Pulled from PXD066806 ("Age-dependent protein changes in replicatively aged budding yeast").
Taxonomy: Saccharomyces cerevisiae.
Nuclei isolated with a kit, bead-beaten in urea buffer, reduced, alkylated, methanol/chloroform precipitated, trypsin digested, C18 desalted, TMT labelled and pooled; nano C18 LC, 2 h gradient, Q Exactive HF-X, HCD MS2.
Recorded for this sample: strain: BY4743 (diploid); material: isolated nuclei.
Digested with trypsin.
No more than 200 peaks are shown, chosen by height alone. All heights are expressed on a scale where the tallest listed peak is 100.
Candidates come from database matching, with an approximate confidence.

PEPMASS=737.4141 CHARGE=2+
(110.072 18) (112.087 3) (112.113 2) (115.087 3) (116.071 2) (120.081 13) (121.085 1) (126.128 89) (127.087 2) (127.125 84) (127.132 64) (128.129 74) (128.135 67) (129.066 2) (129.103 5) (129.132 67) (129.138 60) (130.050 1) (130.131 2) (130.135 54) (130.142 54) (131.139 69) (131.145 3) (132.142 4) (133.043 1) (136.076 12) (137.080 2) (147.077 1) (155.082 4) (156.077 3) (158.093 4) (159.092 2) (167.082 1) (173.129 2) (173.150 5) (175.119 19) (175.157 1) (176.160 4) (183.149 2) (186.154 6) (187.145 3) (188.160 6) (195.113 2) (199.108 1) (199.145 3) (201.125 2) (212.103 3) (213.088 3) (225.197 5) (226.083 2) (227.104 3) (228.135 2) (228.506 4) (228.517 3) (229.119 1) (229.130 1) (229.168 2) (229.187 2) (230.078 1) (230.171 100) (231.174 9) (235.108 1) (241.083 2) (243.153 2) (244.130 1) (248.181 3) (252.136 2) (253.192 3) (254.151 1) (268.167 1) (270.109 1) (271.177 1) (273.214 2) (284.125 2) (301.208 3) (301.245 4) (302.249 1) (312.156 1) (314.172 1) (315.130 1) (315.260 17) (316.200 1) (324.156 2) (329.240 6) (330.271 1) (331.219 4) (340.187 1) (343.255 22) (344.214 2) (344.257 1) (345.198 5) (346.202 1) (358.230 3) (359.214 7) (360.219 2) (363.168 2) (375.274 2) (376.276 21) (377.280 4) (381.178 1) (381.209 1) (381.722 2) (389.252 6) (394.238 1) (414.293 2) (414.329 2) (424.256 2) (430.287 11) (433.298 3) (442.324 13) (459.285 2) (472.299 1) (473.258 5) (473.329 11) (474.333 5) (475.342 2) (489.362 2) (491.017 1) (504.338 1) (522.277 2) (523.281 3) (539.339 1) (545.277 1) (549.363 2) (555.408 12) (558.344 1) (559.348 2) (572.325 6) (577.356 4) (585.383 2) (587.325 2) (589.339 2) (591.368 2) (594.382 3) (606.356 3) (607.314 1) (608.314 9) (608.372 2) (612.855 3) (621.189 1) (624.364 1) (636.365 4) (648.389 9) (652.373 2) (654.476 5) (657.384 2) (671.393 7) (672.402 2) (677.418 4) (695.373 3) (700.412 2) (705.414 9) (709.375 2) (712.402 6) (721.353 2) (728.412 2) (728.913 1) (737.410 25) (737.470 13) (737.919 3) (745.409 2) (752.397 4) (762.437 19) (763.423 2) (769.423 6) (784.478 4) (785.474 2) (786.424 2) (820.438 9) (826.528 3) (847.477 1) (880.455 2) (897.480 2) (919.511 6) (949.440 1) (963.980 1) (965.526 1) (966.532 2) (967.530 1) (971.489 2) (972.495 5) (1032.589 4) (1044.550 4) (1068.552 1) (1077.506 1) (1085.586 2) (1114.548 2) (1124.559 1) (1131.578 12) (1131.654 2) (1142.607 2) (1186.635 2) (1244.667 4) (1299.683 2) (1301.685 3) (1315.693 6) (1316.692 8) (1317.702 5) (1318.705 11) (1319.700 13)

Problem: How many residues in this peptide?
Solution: 11 residues in total.

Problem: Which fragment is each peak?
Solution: 230.171 whole tag, 126.128 reporter, 127.125 reporter, 128.129 reporter, 131.139 reporter, 128.135 reporter, 129.132 reporter, 127.132 reporter, 129.138 reporter, 130.142 reporter, 130.135 reporter, 343.255 b1, 762.437 b5, 175.119 y1, 315.260 a1, 120.081 immonium F, 1131.578 y10, 430.287 b2, 231.174 whole tag isotope, 705.414 b4, 769.423 y7, 389.252 y3, 712.402 y6, 158.093 y1-NH3, 677.418 a4, 577.356 b3, 752.397 y7-NH3, 132.142 reporter isotope, 1044.550 y9, 112.087 immonium R-NH3, 695.373 y6-NH3, 131.145 reporter, 745.409 b5-NH3, 324.156 internal PPE, 130.131 reporter, 728.412 p-H2O++, 549.363 a3, 880.455 y8-NH3, 1085.586 b8, 897.480 y8, 363.168 internal SFQ, 559.348 b3-H2O, 1114.548 y10-NH3, 1186.635 b9, 252.136 internal GPP, 1068.552 b8-NH3, 271.177 y2-NH3, 344.257 b1 isotope, 121.085 immonium F isotope, 381.178 internal GPPE, 728.913 p-H2O++ isotope

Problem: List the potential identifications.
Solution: [+229.1629]-LSFQGPPETLR [99%]